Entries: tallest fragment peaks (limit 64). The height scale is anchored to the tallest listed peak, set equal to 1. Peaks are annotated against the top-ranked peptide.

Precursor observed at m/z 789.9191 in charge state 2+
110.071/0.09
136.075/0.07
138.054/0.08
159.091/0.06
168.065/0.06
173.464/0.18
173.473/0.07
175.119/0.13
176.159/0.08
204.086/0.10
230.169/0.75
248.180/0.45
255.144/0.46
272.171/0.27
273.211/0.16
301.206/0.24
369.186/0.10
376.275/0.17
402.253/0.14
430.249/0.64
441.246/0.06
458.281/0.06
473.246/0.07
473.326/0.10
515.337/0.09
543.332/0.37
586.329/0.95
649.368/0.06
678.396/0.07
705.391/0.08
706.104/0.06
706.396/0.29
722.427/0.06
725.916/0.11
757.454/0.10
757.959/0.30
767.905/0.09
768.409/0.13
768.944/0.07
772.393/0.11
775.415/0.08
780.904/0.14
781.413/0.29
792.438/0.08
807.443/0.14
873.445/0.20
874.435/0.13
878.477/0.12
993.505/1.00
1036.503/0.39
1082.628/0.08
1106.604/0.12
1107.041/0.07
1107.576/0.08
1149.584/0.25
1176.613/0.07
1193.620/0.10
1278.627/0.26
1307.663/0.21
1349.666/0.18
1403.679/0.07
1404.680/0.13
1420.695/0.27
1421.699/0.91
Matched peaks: 993.505 -> b7, 586.329 -> y5, 230.169 -> intact tag, 430.249 -> b2, 255.144 -> y2-NH3, 1036.503 -> y9, 543.332 -> b3, 706.396 -> b4, 272.171 -> y2, 1278.627 -> y11, 1149.584 -> y10, 301.206 -> b1, 1307.663 -> b10, 873.445 -> y8, 273.211 -> a1, 402.253 -> a2, 807.443 -> b5, 175.119 -> y1, 878.477 -> b6, 772.393 -> y7, 369.186 -> y3-NH3, 1193.620 -> b9, 515.337 -> a3, 678.396 -> a4, 136.075 -> imm Y, 473.246 -> y4
Peptide call: (tmt)-AEIYTADLSNPR (prob. 99%)
Modifications: a TMT 6/10/11-plex tag on the N-terminus
Monoisotopic mass: 1577.8252 Da
Error: -1.0 ppm
Share of listed intensity explained: 59%
Backbone bonds with an ion: 11 of 11
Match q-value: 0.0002

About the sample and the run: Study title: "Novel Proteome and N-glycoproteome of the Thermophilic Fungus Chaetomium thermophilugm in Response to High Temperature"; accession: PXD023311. The sample comes from Thermochaetoides thermophila. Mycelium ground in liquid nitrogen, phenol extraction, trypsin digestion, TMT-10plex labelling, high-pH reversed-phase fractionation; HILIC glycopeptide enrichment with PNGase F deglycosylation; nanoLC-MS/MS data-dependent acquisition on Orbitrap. Sample details: strain: CGMCC 3.17990; material: mycelium; medium: CCM medium; time: 3 days growth; temperature: 30, 50 and 55 °C mixed in one TMT set; fraction: 14. The proteins were cleaved with trypsin. Spectra were acquired by HCD fragmentation; the instrument was Q Exactive Plus.